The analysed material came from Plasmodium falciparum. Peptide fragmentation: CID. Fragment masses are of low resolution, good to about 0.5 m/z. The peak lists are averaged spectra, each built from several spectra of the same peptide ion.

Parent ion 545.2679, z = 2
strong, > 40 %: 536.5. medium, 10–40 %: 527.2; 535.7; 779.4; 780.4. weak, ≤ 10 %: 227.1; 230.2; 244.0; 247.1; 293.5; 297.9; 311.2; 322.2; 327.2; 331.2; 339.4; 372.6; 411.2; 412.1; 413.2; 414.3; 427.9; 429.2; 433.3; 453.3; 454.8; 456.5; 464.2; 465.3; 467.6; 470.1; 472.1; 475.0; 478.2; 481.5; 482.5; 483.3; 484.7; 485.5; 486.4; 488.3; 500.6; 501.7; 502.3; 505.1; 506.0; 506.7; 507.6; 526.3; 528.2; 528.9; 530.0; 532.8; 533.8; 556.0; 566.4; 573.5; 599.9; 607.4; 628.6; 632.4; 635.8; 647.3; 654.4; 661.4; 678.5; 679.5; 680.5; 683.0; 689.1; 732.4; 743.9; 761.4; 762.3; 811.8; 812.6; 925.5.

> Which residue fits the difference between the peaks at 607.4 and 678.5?
The gap comes to 71.1. The residue that fits is alanine (A), residue mass 71.0.

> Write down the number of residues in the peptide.
9 residues long.

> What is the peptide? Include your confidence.
YM(ox)TATPVYK (99%)

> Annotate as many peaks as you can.
- 607.4: y5
- 678.5: y6
- 779.4: y7
- 311.2: b2
- 488.3: y4-H2O
- 761.4: y7-H2O
- 536.5: precursor-H2O++
- 679.5: y6 iso1

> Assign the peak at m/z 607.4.
What appears at m/z 607.4 is y5, namely the last 5 residues (TPVYK), charge 1+.